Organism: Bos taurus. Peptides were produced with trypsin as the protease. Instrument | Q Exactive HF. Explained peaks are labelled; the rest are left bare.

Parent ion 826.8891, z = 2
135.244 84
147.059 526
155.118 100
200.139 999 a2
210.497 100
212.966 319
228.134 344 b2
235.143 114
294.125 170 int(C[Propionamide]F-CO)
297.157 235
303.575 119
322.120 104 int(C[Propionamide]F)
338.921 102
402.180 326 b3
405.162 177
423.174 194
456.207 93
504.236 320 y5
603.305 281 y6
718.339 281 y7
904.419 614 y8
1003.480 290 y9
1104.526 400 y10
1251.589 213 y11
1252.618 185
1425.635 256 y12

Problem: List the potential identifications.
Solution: NIC[Propionamide]FTVWDVGGQDK - firm

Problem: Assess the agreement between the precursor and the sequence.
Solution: The theoretical value, m/z 826.8905, yields a relative error of -1.7 ppm.

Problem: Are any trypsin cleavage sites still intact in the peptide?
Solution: No, none.